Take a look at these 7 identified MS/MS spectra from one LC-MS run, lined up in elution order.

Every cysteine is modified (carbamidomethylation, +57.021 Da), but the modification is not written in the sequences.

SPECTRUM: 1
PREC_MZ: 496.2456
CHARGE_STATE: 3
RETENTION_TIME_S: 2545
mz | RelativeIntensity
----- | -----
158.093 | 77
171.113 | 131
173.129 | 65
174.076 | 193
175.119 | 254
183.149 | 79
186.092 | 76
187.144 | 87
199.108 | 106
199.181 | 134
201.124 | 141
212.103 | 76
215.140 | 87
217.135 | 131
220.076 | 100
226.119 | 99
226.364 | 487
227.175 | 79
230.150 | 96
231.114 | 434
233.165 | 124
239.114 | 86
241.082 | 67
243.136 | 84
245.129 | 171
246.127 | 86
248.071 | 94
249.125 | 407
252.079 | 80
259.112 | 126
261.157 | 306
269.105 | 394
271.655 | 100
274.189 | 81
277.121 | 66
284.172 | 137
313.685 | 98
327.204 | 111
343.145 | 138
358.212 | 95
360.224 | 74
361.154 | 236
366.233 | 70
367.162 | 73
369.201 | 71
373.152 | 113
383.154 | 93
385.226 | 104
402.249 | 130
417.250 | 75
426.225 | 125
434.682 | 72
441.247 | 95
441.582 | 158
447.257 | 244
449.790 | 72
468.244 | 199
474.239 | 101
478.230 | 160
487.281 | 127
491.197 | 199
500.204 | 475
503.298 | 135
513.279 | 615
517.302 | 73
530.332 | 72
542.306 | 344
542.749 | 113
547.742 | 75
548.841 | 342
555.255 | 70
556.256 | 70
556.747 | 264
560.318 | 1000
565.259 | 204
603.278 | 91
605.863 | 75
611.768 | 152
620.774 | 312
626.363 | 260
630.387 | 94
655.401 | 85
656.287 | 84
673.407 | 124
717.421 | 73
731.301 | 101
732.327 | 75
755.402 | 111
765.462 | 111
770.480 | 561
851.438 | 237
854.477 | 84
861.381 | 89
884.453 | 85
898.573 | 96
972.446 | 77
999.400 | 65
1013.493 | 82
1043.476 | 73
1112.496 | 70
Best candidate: CSLLEEELGATHK
How sure: very high
Chemical formula: C62H103N17O23S
Annotation: 284.172 = y(2) +HK, 385.226 = y(3) +T, 513.279 = y(5) +GA, 626.363 = y(6) +L, 313.685 = y(6)(2+), 755.402 = y(7) +E, 884.453 = y(8) +E, 1013.493 = y(9) +E, 248.071 = b(2) +CS, 361.154 = b(3) +L, 474.239 = b(4) +L, 603.278 = b(5) +E, 732.327 = b(6) +E, 861.381 = b(7) +E, 369.201 = y(7)-H2O(2+), 343.145 = b(3)-H2O, 220.076 = a(2)
Apparently also in the isolation window: MHTTFEHDIQALGTQVR/4 at m/z 496.75, with 175.119 = y(1), 269.105 = b(2), 274.189 = y(2), 402.249 = y(3), 503.298 = y(4), 560.318 = y(5), 999.400 = b(8)

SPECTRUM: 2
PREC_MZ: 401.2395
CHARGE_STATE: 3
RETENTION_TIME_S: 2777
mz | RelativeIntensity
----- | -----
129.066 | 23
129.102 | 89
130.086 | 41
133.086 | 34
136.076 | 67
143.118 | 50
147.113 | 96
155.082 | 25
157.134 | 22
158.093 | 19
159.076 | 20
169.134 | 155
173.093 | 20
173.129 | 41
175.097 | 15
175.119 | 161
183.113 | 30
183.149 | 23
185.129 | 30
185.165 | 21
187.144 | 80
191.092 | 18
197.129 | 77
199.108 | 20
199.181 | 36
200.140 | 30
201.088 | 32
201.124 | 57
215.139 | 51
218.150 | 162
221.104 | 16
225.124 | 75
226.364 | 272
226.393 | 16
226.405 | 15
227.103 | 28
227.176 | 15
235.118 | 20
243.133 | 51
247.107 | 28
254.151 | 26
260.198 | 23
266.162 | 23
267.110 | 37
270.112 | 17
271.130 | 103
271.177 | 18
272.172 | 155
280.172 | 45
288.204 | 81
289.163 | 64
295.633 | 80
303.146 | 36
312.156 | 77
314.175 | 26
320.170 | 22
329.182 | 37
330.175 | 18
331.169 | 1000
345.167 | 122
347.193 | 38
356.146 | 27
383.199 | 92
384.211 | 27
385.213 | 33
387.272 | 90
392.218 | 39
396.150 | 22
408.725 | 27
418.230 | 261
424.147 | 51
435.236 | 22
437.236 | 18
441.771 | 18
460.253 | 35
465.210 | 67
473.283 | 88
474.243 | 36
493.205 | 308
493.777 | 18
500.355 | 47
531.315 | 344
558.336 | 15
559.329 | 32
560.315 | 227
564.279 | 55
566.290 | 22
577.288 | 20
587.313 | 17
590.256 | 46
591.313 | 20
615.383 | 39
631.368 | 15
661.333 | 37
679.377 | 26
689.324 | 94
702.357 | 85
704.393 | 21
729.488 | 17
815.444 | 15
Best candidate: YRPGLDLVLR
How sure: high
Chemical formula: C55H92N16O14
Annotation: 175.119 = y(1) +R, 288.204 = y(2) +L, 387.272 = y(3) +V, 500.355 = y(4) +L, 615.383 = y(5) +D, 441.771 = y(8)(2+) +PGL, 320.170 = b(2) +YR, 474.243 = b(4) +PG, 702.357 = b(6) +LD, 815.444 = b(7) +L, 158.093 = y(1)-NH3, 271.177 = y(2)-NH3, 303.146 = b(2)-NH3, 136.076 = imm(Y)

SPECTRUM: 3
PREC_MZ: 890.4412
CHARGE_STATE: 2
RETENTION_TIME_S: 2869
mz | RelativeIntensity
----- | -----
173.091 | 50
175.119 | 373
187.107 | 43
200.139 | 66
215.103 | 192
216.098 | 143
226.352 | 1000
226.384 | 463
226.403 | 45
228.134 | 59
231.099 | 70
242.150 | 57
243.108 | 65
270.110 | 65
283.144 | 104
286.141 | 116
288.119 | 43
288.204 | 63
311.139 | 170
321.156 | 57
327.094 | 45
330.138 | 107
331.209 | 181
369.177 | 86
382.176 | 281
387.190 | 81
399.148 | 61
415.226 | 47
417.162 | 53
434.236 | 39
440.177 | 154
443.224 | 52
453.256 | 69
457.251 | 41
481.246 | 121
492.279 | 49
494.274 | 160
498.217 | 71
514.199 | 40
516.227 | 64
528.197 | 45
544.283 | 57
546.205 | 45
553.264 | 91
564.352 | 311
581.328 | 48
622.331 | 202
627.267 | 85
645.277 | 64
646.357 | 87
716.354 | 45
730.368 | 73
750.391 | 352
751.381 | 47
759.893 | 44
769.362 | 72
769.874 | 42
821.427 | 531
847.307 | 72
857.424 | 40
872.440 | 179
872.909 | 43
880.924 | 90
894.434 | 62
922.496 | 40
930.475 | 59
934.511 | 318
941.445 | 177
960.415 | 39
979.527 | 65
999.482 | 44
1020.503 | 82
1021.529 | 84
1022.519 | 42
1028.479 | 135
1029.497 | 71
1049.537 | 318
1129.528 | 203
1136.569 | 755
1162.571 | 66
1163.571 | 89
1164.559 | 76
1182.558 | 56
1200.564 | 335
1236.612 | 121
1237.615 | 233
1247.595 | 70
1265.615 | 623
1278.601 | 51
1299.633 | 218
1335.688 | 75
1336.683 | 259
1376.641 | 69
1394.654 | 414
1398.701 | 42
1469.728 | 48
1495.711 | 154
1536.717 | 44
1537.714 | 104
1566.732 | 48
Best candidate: FYAVVATSPASWESHK
How sure: high
Chemical formula: C83H118N20O24
Annotation: 941.445 = y(8), 1028.479 = y(9) +S, 1129.528 = y(10) +T, 1200.564 = y(11) +A, 1299.633 = y(12) +V, 1398.701 = y(13) +V, 1469.728 = y(14) +A, 311.139 = b(2) +FY, 382.176 = b(3) +A, 481.246 = b(4) +V, 1182.558 = y(11)-H2O, 283.144 = a(2)
Apparently also in the isolation window: VDATEESDLAQQYGVR/2 at m/z 890.92, with 175.119 = y(1), 215.103 = b(2), 286.141 = b(3), 331.209 = y(3), 387.190 = b(4), 494.274 = y(4), 516.227 = b(5), 622.331 = y(5), 645.277 = b(6), 750.391 = y(6), 821.427 = y(7), 934.511 = y(8), 960.415 = b(9), 1049.537 = y(9), 1136.569 = y(10), 1265.615 = y(11), 1394.654 = y(12), 1495.711 = y(13), 1566.732 = y(14)

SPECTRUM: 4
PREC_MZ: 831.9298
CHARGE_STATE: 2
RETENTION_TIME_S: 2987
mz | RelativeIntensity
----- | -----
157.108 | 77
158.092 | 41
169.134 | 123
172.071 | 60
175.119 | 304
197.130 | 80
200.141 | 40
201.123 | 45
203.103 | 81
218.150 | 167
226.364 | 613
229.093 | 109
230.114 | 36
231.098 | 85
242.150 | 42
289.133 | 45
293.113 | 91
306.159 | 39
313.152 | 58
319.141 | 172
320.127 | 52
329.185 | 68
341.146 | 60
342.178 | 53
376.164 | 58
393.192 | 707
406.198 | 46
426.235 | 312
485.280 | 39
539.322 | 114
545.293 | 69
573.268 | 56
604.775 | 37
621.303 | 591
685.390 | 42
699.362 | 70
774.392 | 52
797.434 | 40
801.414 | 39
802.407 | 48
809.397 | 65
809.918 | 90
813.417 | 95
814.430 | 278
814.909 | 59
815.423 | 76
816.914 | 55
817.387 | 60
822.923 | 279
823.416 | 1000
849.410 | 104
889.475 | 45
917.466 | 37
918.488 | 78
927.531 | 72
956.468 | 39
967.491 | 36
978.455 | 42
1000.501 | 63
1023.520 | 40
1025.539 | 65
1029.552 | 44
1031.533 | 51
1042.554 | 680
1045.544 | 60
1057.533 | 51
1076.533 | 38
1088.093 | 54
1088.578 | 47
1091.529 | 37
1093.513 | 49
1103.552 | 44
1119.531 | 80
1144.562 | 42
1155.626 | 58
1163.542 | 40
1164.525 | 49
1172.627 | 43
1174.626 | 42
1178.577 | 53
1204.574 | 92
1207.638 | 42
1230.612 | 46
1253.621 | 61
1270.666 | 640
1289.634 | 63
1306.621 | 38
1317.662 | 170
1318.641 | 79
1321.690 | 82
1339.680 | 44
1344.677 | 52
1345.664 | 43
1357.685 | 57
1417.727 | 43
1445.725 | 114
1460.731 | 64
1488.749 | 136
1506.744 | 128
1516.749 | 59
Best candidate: RTVQSLEIDLDSMR
How sure: very high
Chemical formula: C68H119N21O25S
Annotation: 175.119 = y(1) +R, 306.159 = y(2) +M, 393.192 = y(3) +S, 621.303 = y(5) +LD, 849.410 = y(7) +ID, 978.455 = y(8) +E, 1091.529 = y(9) +L, 1178.577 = y(10) +S, 1306.621 = y(11) +Q, 1506.744 = y(13) +TV, 485.280 = b(4), 685.390 = b(6) +SL, 814.430 = b(7) +E, 927.531 = b(8) +I, 1042.554 = b(9) +D, 1155.626 = b(10) +L, 1270.666 = b(11) +D, 1357.685 = b(12) +S, 1488.749 = b(13) +M, 157.108 = y(1)-H2O, 158.092 = y(1)-NH3, 289.133 = y(2)-NH3, 376.164 = y(3)-NH3, 1025.539 = b(9)-NH3, 1253.621 = b(11)-NH3, 1339.680 = b(12)-H2O, 1460.731 = a(13), 822.923 = precursor-H2O(2+), 823.416 = precursor-NH3(2+), 201.123 = internal TV

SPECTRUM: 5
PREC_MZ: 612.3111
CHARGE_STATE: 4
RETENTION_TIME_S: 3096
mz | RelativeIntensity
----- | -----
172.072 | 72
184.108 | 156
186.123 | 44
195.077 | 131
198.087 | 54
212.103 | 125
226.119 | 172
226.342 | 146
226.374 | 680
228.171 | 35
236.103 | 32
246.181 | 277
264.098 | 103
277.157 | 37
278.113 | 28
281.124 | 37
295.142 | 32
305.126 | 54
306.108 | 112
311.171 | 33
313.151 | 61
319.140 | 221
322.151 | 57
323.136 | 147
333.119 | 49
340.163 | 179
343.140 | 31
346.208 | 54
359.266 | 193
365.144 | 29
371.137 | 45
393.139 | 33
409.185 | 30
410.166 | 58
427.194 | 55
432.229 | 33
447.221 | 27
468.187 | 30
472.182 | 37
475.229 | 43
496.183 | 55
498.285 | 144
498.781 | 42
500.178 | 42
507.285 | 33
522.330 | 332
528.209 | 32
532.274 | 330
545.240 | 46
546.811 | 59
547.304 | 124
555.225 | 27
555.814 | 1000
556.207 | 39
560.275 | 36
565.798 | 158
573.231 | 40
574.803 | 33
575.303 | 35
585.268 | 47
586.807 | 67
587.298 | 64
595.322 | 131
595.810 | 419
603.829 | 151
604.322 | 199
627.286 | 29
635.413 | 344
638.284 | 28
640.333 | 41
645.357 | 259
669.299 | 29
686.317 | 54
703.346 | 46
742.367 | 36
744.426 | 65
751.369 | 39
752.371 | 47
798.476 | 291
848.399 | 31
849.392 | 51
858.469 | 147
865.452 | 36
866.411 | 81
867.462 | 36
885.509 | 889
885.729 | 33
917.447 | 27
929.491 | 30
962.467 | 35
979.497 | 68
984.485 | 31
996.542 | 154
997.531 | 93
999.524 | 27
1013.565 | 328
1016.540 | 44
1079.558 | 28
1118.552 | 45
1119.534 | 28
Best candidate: NGFIQSLKDDPSQSANVLGEAQK
How sure: high
Chemical formula: C104H168N30O38
Annotation: 346.208 = y(3) +AQK, 532.274 = y(5) +GE, 645.357 = y(6) +L, 744.426 = y(7) +V, 858.469 = y(8) +N, 1016.540 = y(10) +SA, 172.072 = b(2) +NG, 319.140 = b(3) +F, 432.229 = b(4) +I, 1118.552 = b(10)
Apparently also in the isolation window: NPQSYLYLVK/2 at m/z 612.84, with 212.103 = b(2), 246.181 = y(2), 340.163 = b(3), 359.266 = y(3), 427.194 = b(4), 522.330 = y(4), 635.413 = y(5), 703.346 = b(6), 798.476 = y(6), 866.411 = b(7), 885.509 = y(7), 1013.565 = y(8)

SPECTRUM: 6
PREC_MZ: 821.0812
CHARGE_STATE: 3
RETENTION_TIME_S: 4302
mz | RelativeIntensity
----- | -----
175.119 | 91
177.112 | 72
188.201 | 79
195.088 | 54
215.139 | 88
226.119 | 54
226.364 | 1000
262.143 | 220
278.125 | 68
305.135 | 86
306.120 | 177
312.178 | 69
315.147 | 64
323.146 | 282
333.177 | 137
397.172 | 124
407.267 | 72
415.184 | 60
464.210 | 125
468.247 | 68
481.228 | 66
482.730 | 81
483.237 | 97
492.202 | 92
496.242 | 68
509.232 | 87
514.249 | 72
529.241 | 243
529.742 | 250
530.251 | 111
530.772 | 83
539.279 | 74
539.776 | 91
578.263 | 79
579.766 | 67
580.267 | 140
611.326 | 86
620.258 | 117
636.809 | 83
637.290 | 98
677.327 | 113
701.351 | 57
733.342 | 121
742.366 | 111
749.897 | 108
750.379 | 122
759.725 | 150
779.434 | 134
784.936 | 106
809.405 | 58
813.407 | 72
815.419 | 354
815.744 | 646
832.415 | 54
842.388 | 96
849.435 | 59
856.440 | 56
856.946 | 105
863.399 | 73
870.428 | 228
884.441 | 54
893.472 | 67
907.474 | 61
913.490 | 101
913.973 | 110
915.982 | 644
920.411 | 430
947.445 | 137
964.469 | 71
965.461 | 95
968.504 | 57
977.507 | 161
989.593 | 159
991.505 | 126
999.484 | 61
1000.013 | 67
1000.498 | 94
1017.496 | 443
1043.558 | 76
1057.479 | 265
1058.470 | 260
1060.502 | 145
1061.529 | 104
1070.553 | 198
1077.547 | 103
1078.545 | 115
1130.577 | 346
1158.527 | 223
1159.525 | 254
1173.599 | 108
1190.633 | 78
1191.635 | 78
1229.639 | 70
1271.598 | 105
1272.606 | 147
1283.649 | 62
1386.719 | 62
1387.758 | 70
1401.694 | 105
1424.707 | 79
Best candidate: QGHWQIVDLLLTHGADVNMADK
How sure: very high
Chemical formula: C108H169N31O33S
Annotation: 262.143 = y(2) +DK, 333.177 = y(3) +A, 464.210 = y(4) +M, 578.263 = y(5) +N, 677.327 = y(6) +V, 863.399 = y(8) +AD, 920.411 = y(9) +G, 1057.479 = y(10) +H, 529.241 = y(10)(2+), 1158.527 = y(11) +T, 579.766 = y(11)(2+), 1271.598 = y(12) +L, 856.440 = y(16)(2+), 323.146 = b(3) +QGH, 509.232 = b(4) +W, 637.290 = b(5) +Q, 750.379 = b(6) +I, 849.435 = b(7) +V, 964.469 = b(8) +D, 482.730 = b(8)(2+), 1077.547 = b(9) +L, 539.279 = b(9)(2+), 1190.633 = b(10) +L, 968.504 = y(18)-NH3(2+), 1061.529 = y(19)-NH3(2+), 305.135 = b(3)-H2O, 306.120 = b(3)-NH3, 492.202 = b(4)-NH3, 620.258 = b(5)-NH3, 733.342 = b(6)-NH3, 832.415 = b(7)-NH3, 947.445 = b(8)-NH3, 1060.502 = b(9)-NH3, 530.772 = b(9)-NH3(2+), 1173.599 = b(10)-NH3, 1387.758 = b(12)-NH3, 884.441 = b(16)-NH3(2+), 815.419 = precursor-NH3(3+), 529.742 = y(10)(2+) iso1, 539.776 = b(9)(2+) iso1, 856.946 = y(16)(2+) iso1, 1078.545 = b(9) iso1, 1159.525 = y(11) iso1, 1191.635 = b(10) iso1, 1272.606 = y(12) iso1

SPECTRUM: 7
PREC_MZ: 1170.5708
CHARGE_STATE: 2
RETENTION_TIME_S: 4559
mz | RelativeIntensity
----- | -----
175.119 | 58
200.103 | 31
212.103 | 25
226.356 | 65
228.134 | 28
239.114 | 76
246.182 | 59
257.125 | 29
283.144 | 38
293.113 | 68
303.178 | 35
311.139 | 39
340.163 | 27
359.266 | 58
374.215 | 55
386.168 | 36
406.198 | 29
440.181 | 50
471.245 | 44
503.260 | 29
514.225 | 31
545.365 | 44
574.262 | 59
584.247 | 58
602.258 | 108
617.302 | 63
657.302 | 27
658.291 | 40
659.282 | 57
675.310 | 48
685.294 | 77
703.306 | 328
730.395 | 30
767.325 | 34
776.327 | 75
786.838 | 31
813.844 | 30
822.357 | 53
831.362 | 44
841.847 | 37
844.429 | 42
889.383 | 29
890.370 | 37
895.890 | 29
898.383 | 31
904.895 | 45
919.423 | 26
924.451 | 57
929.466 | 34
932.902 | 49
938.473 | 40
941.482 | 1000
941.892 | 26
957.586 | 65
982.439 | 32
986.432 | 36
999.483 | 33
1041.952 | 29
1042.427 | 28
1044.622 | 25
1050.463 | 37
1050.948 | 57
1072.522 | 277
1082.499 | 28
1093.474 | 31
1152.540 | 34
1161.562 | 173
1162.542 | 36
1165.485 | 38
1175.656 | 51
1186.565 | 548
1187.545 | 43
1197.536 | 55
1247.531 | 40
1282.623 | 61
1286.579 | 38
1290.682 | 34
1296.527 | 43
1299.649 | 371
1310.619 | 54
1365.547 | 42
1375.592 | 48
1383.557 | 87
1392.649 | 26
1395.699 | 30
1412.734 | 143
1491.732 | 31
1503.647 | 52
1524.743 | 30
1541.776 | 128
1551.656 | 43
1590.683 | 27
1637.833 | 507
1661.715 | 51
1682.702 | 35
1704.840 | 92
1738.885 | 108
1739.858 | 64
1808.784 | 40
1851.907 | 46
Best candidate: DTFTHTPSYDMSPAMLSVLVK
How sure: very high
Chemical formula: C104H162N24O33S2
Annotation: 246.182 = y(2) +VK, 359.266 = y(3) +L, 545.365 = y(5) +SV, 957.586 = y(9), 1044.622 = y(10) +S, 1175.656 = y(11) +M, 1290.682 = y(12) +D, 1637.833 = y(15) +PSY, 1738.885 = y(16) +T, 938.473 = y(17)(2+) +H, 602.258 = b(5), 703.306 = b(6) +T, 1050.463 = b(9) +PSY, 1165.485 = b(10) +D, 1296.527 = b(11) +M, 1383.557 = b(12) +S, 1551.656 = b(14) +PA, 776.327 = b(14)(2+), 1682.702 = b(15) +M, 841.847 = b(15)(2+), 898.383 = b(16)(2+) +L, 941.892 = b(17)(2+) +S, 929.466 = y(17)-H2O(2+), 584.247 = b(5)-H2O, 685.294 = b(6)-H2O, 1365.547 = b(12)-H2O, 767.325 = b(14)-H2O(2+), 889.383 = b(16)-H2O(2+), 932.902 = b(17)-H2O(2+), 982.439 = b(18)-H2O(2+), 574.262 = a(5), 675.310 = a(6), 1161.562 = precursor-H2O(2+), 340.163 = internal THT

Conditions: Source species: Homo sapiens. Sample conditions: strain: MCF7; material: cells; extract: pan-14-3-3 immunoprecipitation. Protease used: trypsin. Instrument: Orbitrap Exploris 480 (fragmentation by HCD).